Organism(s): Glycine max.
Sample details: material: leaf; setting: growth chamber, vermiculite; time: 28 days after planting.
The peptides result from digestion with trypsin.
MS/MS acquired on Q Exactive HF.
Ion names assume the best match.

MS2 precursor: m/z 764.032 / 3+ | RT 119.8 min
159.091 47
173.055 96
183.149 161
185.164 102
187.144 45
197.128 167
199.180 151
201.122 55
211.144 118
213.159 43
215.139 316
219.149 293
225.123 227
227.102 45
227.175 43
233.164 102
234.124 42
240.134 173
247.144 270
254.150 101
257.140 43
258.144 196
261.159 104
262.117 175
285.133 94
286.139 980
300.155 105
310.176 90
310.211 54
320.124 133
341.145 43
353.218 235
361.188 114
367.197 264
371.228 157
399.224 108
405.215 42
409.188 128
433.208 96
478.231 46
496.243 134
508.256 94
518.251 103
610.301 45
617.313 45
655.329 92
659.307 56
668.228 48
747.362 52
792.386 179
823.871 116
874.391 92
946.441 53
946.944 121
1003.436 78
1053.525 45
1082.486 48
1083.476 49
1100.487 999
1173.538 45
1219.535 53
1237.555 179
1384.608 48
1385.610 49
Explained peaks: {"310.176": "y2 +YK", "367.197": "y3 +G", "496.243": "y4 +E", "659.307": "y5 +Y", "874.391": "y7 +NT", "1003.436": "y8 +E", "1100.487": "y9 +P", "1237.555": "y10 +H", "1384.608": "y11 +F", "946.441": "y15²⁺", "173.055": "b2 +GD", "286.139": "b3 +L", "399.224": "b4 +I", "478.231": "y4-H2O", "1082.486": "y9-H2O", "1219.535": "y10-H2O", "258.144": "a3", "371.228": "a4", "199.180": "LI-CO internal", "219.149": "FV-CO internal", "227.102": "PE internal", "227.175": "LI internal", "233.164": "IF-CO internal", "234.124": "FN-CO internal", "247.144": "FV internal", "257.140": "FH-CO internal", "261.159": "IF internal", "262.117": "FN internal", "285.133": "FH internal", "341.145": "PEN internal", "361.188": "VFN internal", "409.188": "FNF internal", "508.256": "FVFN internal", "1385.610": "y11 iso1"}
Possible identities:
- GDLIFVFNFHPENTYEGYK (confidence 99%)
Chemical formula: C109H148N24O31
Calculated monoisotopic mass: 2289.0742 Da
Matched intensity: 63%
Backbone bonds with an ion: 12 of 18
Precursor neutral mass: 2289.074 Da
Residues whose order the peaks leave open: G1-D2, F5-N8, N13-T14, Y18-K19